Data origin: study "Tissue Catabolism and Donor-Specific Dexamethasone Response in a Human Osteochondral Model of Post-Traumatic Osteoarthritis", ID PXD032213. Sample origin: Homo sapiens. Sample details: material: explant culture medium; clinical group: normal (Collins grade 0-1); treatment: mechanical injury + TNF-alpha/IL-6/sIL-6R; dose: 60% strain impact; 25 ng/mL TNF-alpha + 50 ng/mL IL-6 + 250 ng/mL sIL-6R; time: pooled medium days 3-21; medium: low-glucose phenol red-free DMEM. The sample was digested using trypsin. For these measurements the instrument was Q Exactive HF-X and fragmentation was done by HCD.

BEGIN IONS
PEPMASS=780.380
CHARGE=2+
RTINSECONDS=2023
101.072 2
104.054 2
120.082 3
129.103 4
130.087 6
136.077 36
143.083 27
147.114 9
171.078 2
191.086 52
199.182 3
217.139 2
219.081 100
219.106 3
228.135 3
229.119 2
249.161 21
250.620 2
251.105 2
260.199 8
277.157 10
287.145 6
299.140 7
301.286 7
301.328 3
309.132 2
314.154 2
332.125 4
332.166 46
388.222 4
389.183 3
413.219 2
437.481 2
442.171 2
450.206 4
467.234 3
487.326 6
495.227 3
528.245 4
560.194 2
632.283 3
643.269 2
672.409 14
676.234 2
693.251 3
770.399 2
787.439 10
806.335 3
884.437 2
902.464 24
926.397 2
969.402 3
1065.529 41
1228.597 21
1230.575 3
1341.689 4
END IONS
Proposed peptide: SMLYYDDGQNIIK (confidence 99%)
PTMs: none
Molecular formula: C69H106N16O23S
Bond coverage: 9 of 12
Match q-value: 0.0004
From protein: Inhibin beta A chain (INHBA, P08476)
Position in protein: 400-412
Order not fixed by the main ion series: S1-M2, G8-Q9, N10-I11
Labelled peaks: {"147.11": "y_1", "260.20": "y_2", "487.33": "y_4", "672.41": "y_6", "787.44": "y_7", "902.46": "y_8", "1065.53": "y_9", "1228.60": "y_10", "1341.69": "y_11", "219.08": "b_2", "332.17": "b_3", "495.23": "b_4", "129.10": "y_1-H2O", "130.09": "y_1-NH3", "314.15": "b_3-H2O", "191.09": "a_2", "467.23": "a_4", "228.14": "int(NI)", "249.16": "int(LY-CO)", "277.16": "int(LY)", "413.22": "int(GQNI)", "101.07": "imm. Q", "104.05": "imm. M", "136.08": "imm. Y"}